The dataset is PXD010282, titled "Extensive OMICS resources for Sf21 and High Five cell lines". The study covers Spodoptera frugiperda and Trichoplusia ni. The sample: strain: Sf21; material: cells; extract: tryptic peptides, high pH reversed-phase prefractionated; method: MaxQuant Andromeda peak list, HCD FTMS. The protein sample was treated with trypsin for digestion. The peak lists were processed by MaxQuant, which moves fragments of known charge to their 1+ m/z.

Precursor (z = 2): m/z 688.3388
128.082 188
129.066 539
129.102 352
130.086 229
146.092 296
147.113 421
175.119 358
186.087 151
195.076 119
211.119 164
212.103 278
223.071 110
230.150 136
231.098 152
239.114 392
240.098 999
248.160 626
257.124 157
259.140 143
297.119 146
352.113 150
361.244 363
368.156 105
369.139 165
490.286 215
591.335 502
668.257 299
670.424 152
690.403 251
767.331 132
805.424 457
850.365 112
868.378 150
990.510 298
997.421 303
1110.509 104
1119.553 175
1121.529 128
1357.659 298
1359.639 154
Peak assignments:
m/z 147.11: y1
m/z 248.16: y2
m/z 361.24: y3
m/z 490.29: y4
m/z 591.34: y5
m/z 690.40: y6
m/z 805.42: y7
m/z 990.51: y9
m/z 1119.55: y10
m/z 257.12: b2
m/z 129.10: y1-H2O
m/z 130.09: y1-NH3
m/z 230.15: y2-H2O
m/z 239.11: b2-H2O
m/z 240.10: b2-NH3
m/z 368.16: b3-H2O
m/z 369.14: b3-NH3
m/z 668.26: b6-H2O
m/z 767.33: b7-H2O
m/z 868.38: b8-H2O
m/z 997.42: b9-H2O
m/z 1110.51: b10-H2O
m/z 186.09: internal GQ
m/z 231.10: internal TE
Peptide call: QQEGQDVTELTK (confidence 99%)
PTMs: none
Chemical formula: C56H94N16O24
Theoretical neutral mass: 1374.6627 Da
Intensity explained: 68%
Bond coverage: 9 of 11
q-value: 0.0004
Precursor neutral mass: 1374.663 Da